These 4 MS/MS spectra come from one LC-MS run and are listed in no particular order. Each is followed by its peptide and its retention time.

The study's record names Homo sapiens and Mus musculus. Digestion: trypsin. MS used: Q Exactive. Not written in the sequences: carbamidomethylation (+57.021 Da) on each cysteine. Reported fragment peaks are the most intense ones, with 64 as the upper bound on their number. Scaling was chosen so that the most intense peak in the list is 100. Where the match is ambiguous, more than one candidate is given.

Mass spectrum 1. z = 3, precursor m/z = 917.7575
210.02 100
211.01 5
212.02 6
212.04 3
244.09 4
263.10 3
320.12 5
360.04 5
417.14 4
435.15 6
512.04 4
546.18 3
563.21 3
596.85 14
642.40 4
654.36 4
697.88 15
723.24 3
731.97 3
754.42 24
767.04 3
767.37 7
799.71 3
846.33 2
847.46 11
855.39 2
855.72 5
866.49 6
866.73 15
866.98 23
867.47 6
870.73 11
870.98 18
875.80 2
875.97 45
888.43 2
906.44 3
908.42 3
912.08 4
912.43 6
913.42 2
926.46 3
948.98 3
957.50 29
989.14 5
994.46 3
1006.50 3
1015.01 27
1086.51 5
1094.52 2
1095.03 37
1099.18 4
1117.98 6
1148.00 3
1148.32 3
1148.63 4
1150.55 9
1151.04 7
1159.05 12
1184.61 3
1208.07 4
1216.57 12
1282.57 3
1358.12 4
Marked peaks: y6 (642.40), y11 2+ (596.85), y12 2+ (654.36), y13 2+ (697.88), y14 2+ (754.42), y15 2+ (847.46), y16 2+ (875.97), y17 2+ (957.50), y18 2+ (1015.01), y19 2+ (1095.03), y20 2+ (1159.05), y21 2+ (1216.57), b3 (320.12), b4 (435.15), b5 (563.21), b6 (723.24), y16-NH3 2+ (867.47), y17-NH3 2+ (948.98), y18-NH3 2+ (1006.50), y19-NH3 2+ (1086.51), y20-NH3 2+ (1150.55), y21-NH3 2+ (1208.07), b4-H2O (417.14), b5-NH3 (546.18), prec-NH3 3+ (912.08), int(DQ) (244.09), int(FD) (263.10)
First choice: N[+0.9840]GFDQCDYGWLSDASVRHPVTVAR (0.98)
Recorded at 126.0 min

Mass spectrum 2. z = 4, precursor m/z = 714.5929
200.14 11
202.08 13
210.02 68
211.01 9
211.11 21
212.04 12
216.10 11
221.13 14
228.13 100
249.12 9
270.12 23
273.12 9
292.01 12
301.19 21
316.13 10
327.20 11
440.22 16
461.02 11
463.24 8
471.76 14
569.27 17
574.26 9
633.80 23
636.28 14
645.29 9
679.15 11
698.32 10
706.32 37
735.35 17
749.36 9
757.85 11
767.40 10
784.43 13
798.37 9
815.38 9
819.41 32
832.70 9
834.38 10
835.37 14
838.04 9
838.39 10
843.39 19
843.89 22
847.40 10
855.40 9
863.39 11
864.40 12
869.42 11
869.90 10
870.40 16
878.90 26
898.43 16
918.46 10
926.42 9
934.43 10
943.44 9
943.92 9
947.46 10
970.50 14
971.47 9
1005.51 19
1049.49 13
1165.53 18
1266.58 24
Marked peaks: y2 (270.12), y4 (440.22), y5 (569.27), y6 (706.32), y7 (819.41), y9 (1005.51), y10 (1165.53), y11 (1266.58), y11 2+ (633.80), y13 2+ (757.85), y15 2+ (843.39), y16 2+ (878.90), b2 (228.13), b3 (327.20), b7 (784.43), y10-H2O 2+ (574.26), y12-H2O 2+ (698.32), y15-H2O 2+ (834.38), y16-H2O 2+ (869.90), y16-NH3 2+ (870.40), y17-H2O 2+ (934.43), b2-NH3 (211.11), b7-NH3 (767.40), a2 (200.14), int(SN) (202.08), int(NT) (216.10), int(TF-CO) (221.13), int(TF) (249.12), int(GNT) (273.12), int(WE) (316.13), y15 2+ isotope (843.89)
First choice: LNVQKSNWEAGNTFTCSVLHEGLHN (0.99)
Recorded at 120.0 min

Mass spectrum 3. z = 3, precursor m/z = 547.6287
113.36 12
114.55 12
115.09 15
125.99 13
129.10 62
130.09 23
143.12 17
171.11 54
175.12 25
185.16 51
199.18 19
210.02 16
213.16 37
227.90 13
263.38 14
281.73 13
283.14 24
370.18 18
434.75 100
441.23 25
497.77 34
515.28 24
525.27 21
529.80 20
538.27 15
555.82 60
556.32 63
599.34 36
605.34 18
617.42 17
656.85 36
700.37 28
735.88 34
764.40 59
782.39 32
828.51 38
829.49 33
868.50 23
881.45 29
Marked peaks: y7 (828.51), y10 2+ (555.82), y11 2+ (599.34), y12 2+ (656.85), y13 2+ (700.37), y14 2+ (735.88), y15 2+ (764.40), b2 (171.11), y1-H2O (129.10), y1-NH3 (130.09), a2 (143.12), int(PGQ) (283.14)
First choice: LGASN[+0.9840]SPGQPNSVKRK (0.98)
Recorded at 33.4 min

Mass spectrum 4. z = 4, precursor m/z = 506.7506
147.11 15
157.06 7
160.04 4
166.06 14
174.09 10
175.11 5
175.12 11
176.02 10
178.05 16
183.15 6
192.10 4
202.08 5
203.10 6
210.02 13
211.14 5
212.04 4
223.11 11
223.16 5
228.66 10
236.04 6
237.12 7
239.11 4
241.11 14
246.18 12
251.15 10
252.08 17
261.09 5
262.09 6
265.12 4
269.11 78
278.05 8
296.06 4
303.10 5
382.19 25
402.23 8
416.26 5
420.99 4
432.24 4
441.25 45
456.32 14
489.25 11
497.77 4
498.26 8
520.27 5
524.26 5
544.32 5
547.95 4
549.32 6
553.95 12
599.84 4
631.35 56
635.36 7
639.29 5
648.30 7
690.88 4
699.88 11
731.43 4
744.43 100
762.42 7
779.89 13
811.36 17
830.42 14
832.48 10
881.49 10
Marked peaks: y1 (147.11), y2 (246.18), y4 (456.32), y4 2+ (228.66), y7 (731.43), y8 (832.48), y10 2+ (549.32), y11 2+ (599.84), y12 2+ (635.36), y13 2+ (699.88), y14 2+ (779.89), y14 3+ (520.27), y15 2+ (830.42), y15 3+ (553.95), b2 (202.08), y13-H2O 2+ (690.88), a2 (174.09)
First choice: NSYTCEATHKTSTSPIVK (0.99)
Recorded at 54.3 min